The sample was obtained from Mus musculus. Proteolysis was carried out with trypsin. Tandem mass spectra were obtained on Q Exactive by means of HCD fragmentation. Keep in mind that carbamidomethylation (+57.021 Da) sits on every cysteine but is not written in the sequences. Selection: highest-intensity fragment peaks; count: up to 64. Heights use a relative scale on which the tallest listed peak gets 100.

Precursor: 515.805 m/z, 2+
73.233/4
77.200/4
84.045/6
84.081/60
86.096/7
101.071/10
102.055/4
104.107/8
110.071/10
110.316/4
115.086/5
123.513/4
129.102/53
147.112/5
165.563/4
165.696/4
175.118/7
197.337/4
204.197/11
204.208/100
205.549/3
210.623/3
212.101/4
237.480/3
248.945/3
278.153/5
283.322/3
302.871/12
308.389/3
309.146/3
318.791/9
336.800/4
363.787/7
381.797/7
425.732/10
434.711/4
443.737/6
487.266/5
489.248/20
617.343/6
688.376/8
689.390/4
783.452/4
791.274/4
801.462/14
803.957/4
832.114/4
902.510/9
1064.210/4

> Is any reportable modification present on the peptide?
None.

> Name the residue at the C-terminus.
It is lysine (K).

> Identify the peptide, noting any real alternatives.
{"KTLAKPNMK": "99%"}

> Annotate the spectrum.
{"K-NH3 immonium": 84.081, "L/I immonium": 86.096, "y1-H2O": 129.102, "y1": 147.112, "y2": 278.153, "y4": 489.248, "y5": 617.343, "y6": 688.376, "y7": 801.462, "y8": 902.510}

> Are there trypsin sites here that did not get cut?
The enzyme failed to cut after K1, giving a count of 1.

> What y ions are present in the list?
y1, y2, y4, y5, y6, y7 and y8.